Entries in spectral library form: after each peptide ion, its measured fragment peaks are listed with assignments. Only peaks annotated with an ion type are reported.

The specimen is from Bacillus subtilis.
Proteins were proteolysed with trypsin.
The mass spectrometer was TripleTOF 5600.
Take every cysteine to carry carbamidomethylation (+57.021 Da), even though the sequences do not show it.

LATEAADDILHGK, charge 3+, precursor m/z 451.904
84.082 149 immonium K-NH3
86.097 999 immonium L/I
110.071 270 immonium H
129.102 85 y1-H2O
157.134 149 a2
185.127 81 b2
204.135 175 y2
258.110 108 int AAD
341.194 563 y3
567.364 189 y5
682.381 208 y6
797.425 243 y7
868.448 162 y8
939.499 310 y9
Match probability: 99%

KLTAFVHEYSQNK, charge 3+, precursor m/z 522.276
110.072 495 immonium H
120.081 212 immonium F
129.102 999 y1-H2O
130.087 68 y1-NH3
136.076 64 immonium Y
147.113 44 y1
224.174 41 b2-H2O
225.160 39 b2-NH3
244.130 47 y2-NH3
261.155 74 y2
320.159 145 y5++
372.188 72 y3-NH3
453.210 76 y7++
639.311 203 y5
660.410 56 b6
768.352 197 y6
905.416 194 y7
1004.486 92 y8
Match probability: 99%

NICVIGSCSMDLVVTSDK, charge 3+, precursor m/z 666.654
228.132 687 b2
349.166 251 y3
370.147 454 b3-H2O
388.165 999 b3
450.215 766 y4
487.235 312 b4
549.289 687 y5
761.440 312 y7
1007.524 250 y9
1094.546 190 y10
Match probability: 99%